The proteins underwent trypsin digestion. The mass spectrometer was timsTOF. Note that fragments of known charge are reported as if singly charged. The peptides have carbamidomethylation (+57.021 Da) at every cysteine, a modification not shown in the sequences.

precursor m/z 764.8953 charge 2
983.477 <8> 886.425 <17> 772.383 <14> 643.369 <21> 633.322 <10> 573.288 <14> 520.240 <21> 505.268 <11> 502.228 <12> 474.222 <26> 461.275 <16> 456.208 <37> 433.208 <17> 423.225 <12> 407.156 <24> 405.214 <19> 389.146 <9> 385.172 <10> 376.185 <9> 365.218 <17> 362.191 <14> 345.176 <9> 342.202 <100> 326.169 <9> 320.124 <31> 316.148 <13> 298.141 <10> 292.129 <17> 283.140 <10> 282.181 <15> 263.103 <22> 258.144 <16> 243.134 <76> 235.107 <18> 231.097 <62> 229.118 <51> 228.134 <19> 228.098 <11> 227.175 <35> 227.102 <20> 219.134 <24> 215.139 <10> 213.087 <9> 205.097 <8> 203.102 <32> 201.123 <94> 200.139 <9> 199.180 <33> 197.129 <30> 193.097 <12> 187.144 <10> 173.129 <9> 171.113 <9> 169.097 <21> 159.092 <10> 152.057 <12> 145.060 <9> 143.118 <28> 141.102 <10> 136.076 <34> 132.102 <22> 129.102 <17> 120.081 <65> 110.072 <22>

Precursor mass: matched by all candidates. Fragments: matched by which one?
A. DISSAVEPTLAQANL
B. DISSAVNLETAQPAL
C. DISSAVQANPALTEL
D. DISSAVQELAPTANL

C fits best.

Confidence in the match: 0.99
Marked peaks: 132.10 y1+ | 362.19 y3+ | 643.37 y6+ | 229.12 b2+ | 316.15 b3+ | 474.22 b5+ | 573.29 b6+ | 772.38 b8+ | 886.43 b9+ | 983.48 b10+ | 243.13 y2-H2O+ | 298.14 b3-H2O+ | 385.17 b4-H2O+ | 456.21 b5-H2O+ | 201.12 a2+ | 258.14 int(SAV) | 282.18 int(PAL) | 283.14 int(ANP) | 345.18 int(SSAV)